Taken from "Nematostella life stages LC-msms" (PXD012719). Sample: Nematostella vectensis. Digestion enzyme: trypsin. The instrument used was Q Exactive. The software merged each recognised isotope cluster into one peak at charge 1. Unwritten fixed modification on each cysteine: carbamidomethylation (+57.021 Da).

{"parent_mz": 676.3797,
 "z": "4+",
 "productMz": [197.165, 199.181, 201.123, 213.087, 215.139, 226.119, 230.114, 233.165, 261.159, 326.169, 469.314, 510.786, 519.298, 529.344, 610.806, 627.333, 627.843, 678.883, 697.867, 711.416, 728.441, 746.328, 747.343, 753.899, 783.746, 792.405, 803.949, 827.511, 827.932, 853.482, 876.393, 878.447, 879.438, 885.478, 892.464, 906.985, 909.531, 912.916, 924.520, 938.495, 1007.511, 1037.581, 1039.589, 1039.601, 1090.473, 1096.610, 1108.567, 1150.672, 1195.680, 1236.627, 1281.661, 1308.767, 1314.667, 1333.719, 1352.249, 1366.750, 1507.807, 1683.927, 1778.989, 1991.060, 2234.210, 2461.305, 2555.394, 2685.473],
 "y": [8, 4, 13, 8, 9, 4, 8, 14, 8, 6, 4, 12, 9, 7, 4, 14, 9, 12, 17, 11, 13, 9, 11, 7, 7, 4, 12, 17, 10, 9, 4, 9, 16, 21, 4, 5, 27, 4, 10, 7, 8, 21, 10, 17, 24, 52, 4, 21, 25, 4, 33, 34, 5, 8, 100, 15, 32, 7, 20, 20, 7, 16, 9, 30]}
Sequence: KILDKNPDYGHILVGPDVTRPINK
ID confidence: 90%
Could also be: none found
Mods: none
Molecular formula: C122H200N34O35
Calculated mass: 2701.4915 Da
Precursor mass error: -0.7 ppm
Matched intensity: 37%
From protein: Heparanase (NEMVEDRAFT_v1g242049, A7S0R9)
Position in protein: 193-216
Taxon: Nematostella vectensis
Measured neutral mass: 2701.490 Da
Order not fixed by the main ion series: K1-I2, L3-N6, P7-D8, Y9-H11, P16-D17, T19-I22, N23-K24
Peak assignments: 261.159: y2 | 728.441: y6 | 827.511: y7 | 1039.589: y9 | 1096.610: y10 | 1195.680: y11 | 1308.767: y12 | 711.416: y13 2+ | 1778.989: y16 | 1991.060: y18 | 2461.305: y22 | 924.520: b8 | 1281.661: b11 | 697.867: b12 2+ | 1507.807: b13 | 803.949: b14 2+ | 938.495: b17 2+